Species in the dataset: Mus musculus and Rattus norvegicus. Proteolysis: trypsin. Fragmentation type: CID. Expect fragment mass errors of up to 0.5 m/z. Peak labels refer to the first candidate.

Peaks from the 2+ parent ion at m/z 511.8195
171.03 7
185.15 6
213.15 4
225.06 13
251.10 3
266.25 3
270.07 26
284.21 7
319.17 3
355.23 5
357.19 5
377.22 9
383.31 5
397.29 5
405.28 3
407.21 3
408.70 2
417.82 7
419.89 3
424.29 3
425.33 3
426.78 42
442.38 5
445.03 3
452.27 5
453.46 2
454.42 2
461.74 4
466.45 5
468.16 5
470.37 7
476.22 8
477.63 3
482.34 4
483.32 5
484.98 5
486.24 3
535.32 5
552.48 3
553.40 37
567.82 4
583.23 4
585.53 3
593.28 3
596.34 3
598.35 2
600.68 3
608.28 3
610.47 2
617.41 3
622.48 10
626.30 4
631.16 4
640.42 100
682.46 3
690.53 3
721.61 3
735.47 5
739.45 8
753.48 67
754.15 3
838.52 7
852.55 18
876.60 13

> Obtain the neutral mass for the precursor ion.
1021.624 Da, calculated as (m/z − 1.00728) × 2.

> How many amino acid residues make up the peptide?
Number of residues: 9.

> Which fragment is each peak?
470.37 y4, 626.30 y5 +R, 739.45 y6 +I, 852.55 y7 +I, 426.78 y7++, 171.03 b2 +VA, 284.21 b3 +I, 397.29 b4 +I, 553.40 b5 +R, 682.46 b6 +T[+27.9949], 876.60 b8 +PP, 452.27 y4-H2O, 266.25 b3-H2O, 535.32 b5-H2O

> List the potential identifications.
VAIIRT[+27.9949]PPK, probable, 85%

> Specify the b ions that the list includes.
b2, b3, b4, b5, b6 and b8.

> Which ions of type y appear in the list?
y4, y5, y6 and y7.

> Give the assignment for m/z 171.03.
m/z 171.03 is due to b2, that is, the first 2 residues (VA), charge 1+.

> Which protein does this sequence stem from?
Microtubule-associated protein 2 (Map2, P20357, Mus musculus), residues 1645 to 1653; number of other genes with the same peptide: 1.